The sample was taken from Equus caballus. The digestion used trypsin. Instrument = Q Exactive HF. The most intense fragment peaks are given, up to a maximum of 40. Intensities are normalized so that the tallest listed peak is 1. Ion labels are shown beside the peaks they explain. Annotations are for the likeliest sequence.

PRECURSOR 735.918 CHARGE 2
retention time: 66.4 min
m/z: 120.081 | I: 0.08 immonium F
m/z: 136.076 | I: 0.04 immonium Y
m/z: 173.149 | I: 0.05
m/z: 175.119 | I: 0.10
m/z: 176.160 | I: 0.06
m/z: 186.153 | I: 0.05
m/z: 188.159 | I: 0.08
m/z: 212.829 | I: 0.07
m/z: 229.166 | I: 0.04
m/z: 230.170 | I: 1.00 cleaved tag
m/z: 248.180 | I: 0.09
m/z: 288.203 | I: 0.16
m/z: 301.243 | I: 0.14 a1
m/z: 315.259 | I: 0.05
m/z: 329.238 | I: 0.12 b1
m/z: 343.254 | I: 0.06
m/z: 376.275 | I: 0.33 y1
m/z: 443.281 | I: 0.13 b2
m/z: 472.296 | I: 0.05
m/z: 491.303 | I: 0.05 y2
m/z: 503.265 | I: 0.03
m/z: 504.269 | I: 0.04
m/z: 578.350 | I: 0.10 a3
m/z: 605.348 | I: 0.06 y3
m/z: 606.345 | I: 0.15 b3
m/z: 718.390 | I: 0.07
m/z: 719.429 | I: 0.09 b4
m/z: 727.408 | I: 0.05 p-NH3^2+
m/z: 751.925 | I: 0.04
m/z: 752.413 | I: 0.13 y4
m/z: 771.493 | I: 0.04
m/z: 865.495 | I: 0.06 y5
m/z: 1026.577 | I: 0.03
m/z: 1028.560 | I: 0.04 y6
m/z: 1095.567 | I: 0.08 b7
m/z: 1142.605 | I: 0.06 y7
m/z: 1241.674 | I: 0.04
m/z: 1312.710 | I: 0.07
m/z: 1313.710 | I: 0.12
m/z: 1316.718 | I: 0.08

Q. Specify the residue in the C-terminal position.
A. It is lysine (K).

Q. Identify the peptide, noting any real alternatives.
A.
1. [+229.1629]-VNYIFNDK[+229.1629] 99%

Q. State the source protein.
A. Myomesin-1 (MYOM1, A0A9L0SLX0), residues 1284 to 1291.

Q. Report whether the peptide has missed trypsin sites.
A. The peptide contains none.

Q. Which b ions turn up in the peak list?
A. b1, b2, b3, b4 and b7.

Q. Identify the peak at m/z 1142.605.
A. That's y7 at m/z 1142.605, in other words the last 7 residues (NYIFNDK), charge 1+.